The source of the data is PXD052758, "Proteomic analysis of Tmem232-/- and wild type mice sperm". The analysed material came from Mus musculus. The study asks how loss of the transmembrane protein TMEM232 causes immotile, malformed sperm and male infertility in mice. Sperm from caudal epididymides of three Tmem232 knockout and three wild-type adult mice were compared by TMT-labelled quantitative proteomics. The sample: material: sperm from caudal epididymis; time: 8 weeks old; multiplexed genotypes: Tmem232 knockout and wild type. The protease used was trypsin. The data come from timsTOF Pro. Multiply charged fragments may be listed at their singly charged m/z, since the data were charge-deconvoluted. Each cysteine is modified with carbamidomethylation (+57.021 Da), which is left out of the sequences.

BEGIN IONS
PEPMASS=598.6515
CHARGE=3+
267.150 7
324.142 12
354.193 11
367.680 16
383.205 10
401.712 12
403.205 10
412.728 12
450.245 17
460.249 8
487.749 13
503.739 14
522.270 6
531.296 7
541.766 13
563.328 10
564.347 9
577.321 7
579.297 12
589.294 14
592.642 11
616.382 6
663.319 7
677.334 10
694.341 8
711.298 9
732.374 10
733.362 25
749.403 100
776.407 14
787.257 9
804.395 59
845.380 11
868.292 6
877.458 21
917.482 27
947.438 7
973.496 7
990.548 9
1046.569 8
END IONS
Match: GAHGPLEAALQWLFQR (confidence 0.90)
Formula: C83H124N24O21
Monoisotopic mass: 1792.9373 Da
Precursor error: -2.6 ppm
Bonds covered: 6 of 15
Protein match: Monofunctional C1-tetrahydrofolate synthase, mitochondrial (Mthfd1l, Q3V3R1)
Location: 226-241
Cleavage: one end was not made by the enzyme
Assignments: y5 749.403; b9 804.395; b10 917.482; b8 733.362; y6 877.458; y3 450.245; a9 776.407; parent-H2O^3 592.642; y4 563.328; y5-NH3 732.374; y7 990.548; y8^2 531.296